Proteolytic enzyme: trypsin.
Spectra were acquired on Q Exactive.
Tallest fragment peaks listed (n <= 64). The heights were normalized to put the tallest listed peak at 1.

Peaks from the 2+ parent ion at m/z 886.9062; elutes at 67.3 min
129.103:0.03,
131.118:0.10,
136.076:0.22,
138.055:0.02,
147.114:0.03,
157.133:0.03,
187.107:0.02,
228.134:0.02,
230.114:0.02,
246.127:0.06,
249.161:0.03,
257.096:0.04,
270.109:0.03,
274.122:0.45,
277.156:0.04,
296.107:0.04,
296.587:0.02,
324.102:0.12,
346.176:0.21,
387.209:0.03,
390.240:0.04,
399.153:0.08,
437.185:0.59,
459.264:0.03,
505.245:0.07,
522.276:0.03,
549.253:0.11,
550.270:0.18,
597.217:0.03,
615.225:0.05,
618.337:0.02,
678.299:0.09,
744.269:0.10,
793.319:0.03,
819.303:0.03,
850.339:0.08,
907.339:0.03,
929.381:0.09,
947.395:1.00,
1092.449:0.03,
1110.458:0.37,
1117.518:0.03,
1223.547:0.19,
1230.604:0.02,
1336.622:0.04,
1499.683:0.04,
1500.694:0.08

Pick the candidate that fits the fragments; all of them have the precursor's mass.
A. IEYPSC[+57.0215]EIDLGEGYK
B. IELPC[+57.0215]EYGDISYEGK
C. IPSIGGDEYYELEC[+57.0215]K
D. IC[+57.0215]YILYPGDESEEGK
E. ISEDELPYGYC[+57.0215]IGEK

Answer: D

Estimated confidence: very high, 99%
Peak labels: 947.395 (y9+), 437.185 (b3+), 274.122 (b2+), 1110.458 (y10+), 136.076 (imm(Y)), 1223.547 (y11+), 550.270 (b4+), 324.102 (C[+57.0215]Y internal), 549.253 (y5+), 678.299 (y6+), 929.381 (y9-H2O+), 850.339 (y8+), 399.153 (PGDE internal), 246.127 (a2+), 615.225 (PGDESE internal), 1336.622 (y12+), 277.156 (YI internal), 296.107 (C[+57.0215]Y-CO internal), 390.240 (YIL internal), 1499.683 (y13+), 793.319 (y7+), 249.161 (YI-CO internal), 522.276 (a4+), 1092.449 (y10-H2O+), 147.114 (y1+), 270.109 (PGD internal), 129.103 (y1-H2O+), 187.107 (y2-NH3+)